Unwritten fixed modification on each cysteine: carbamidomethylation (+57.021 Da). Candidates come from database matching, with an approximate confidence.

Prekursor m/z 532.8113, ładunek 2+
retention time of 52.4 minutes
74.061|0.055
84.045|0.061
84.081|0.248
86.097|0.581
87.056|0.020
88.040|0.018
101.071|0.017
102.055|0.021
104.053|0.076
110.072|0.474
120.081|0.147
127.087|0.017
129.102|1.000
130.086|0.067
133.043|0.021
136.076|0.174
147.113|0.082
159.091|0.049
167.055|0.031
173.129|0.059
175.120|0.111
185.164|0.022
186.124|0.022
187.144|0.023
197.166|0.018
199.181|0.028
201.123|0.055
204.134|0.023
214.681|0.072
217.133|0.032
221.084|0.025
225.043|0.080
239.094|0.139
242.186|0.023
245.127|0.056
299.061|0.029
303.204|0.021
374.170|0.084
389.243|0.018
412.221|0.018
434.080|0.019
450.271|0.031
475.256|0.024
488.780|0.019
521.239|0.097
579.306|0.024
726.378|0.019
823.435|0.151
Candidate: LKPFEFVGK
Confidence in the match: 99%
Formula: C53H81N11O12; Precursor mass error: +1.3 ppm; Intensity explained: 60%; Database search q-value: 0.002; Precursor neutral mass: 1063.608 Da; Order not shown by the fragments: L1-K2, F4-E5
Annotation: 147.113 is y1 +K, 204.134 is y2 +G, 303.204 is y3 +V, 450.271 is y4 +F, 726.378 is y6 +FE, 823.435 is y7 +P, 412.221 is y7^2, 242.186 is b2 +LK, 129.102 is y1-H2O, 130.086 is y1-NH3, 186.124 is y2-H2O, 374.170 is internal PFE, 521.239 is internal PFEF, 84.045 is imm(E-H2O), 84.081 is imm(K-NH3), 86.097 is imm(L/I), 102.055 is imm(E), 120.081 is imm(F)

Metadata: The sample analysed here came from Dreissena polymorpha. Enzyme: trypsin. The measurements were made on Q Exactive HF.